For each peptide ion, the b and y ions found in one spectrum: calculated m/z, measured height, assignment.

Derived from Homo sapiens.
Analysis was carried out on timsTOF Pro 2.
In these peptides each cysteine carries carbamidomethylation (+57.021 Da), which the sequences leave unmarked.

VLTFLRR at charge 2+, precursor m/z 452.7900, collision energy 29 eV
- m/z 331.220; I 61; ann y2
- m/z 444.304; I 54; ann y3
- m/z 591.373; I 60; ann y4
- m/z 692.420; I 100; ann y5
- m/z 730.461; I 30; ann b6
- m/z 805.504; I 40; ann y6

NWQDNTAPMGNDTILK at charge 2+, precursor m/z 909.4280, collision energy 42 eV
- m/z 429.188; I 100; ann b3
- m/z 474.329; I 53; ann y4
- m/z 544.215; I 31; ann b4
- m/z 759.306; I 55; ann b6
- m/z 830.343; I 95; ann b7
- m/z 988.513; I 38; ann y9
- m/z 1059.550; I 53; ann y10

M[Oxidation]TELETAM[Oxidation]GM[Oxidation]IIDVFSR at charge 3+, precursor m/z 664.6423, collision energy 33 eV
- m/z 623.315; I 65; ann y5
- m/z 721.307; I 91; ann b6
- m/z 736.399; I 100; ann y6
- m/z 792.344; I 19; ann b7
- m/z 849.483; I 90; ann y7
- m/z 996.401; I 28; ann b9
- m/z 1271.612; I 53; ann y11

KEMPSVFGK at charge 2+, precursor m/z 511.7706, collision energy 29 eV
- m/z 351.203; I 86; ann y3
- m/z 389.185; I 41; ann b3
- m/z 634.356; I 58; ann y6
- m/z 672.339; I 59; ann b6
- m/z 765.396; I 100; ann y7
- m/z 819.407; I 42; ann b7
- m/z 876.428; I 73; ann b8
- m/z 894.439; I 52; ann y8

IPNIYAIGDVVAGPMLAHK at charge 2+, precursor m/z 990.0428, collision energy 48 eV
- m/z 325.187; I 94; ann b3
- m/z 355.209; I 96; ann y3
- m/z 438.271; I 62; ann b4
- m/z 601.334; I 68; ann b5
- m/z 672.372; I 89; ann b6
- m/z 696.386; I 33; ann y6
- m/z 753.408; I 70; ann y7
- m/z 785.456; I 59; ann b7
- m/z 824.445; I 41; ann y8
- m/z 923.513; I 100; ann y9
- m/z 957.504; I 70; ann b9
- m/z 1022.582; I 52; ann y10
- m/z 1056.572; I 100; ann b10
- m/z 1194.630; I 56; ann y12
- m/z 1226.678; I 19; ann b12
- m/z 1307.714; I 59; ann y13
- m/z 1378.751; I 85; ann y14
- m/z 1380.752; I 46; ann b14
- m/z 1541.814; I 57; ann y15